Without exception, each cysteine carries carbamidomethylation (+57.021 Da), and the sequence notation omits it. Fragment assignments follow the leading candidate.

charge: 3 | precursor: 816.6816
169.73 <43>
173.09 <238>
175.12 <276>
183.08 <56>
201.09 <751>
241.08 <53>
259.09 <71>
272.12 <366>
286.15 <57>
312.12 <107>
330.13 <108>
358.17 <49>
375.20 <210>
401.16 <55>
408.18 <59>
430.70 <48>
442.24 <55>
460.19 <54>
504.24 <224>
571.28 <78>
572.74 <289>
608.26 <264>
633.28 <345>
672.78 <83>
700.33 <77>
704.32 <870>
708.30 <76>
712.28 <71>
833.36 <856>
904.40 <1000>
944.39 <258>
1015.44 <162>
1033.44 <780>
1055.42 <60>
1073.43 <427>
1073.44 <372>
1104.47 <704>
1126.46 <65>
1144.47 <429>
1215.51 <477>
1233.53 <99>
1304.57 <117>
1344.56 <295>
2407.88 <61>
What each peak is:
- 173.09: int EA-CO
- 175.12: y1
- 183.08: int EA-H2O
- 201.09: int EA
- 241.08: int EE-H2O
- 259.09: int EE
- 272.12: int EAA
- 286.15: b2
- 312.12: int EEA-H2O
- 330.13: int EEA
- 358.17: y3-NH3
- 375.20: y3
- 401.16: int EEAA
- 408.18: b7^2+
- 442.24: b4
- 504.24: y4
- 571.28: b5
- 572.74: b10^2+
- 608.26: b11^2+
- 633.28: y5
- 672.78: b12^2+
- 700.33: b6
- 704.32: y6
- 708.30: b13^2+
- 833.36: y7
- 904.40: y8
- 944.39: b8
- 1015.44: y9-H2O
- 1033.44: y9
- 1055.42: b9-H2O
- 1073.43: y20-NH3^2+
- 1073.44: b9
- 1104.47: y10
- 1126.46: b10-H2O
- 1144.47: b10
- 1215.51: b11
- 1233.53: y11
- 1304.57: y12
- 1344.56: b12
Likeliest peptide: ERVGEEDEEAAEAEAEAEEAER (99%)
Modified residues: none
Calculated mass: 2447.0208 Da
Explained intensity: 98%
Source protein: Neurosecretory protein VGF (VGF, O15240)
Termini: one end was not made by the enzyme
Stretches of unproven order: E1-R2, V3-G4, A20-E21

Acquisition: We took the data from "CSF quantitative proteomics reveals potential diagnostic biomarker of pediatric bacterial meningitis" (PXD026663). Sampled organism(s): Homo sapiens. Conditions of this sample: material: cerebrospinal fluid. Digestion of the proteins employed trypsin. The mass spectrometer was Q Exactive. The peak lists were processed by MaxQuant, which moves fragments of known charge to their 1+ m/z.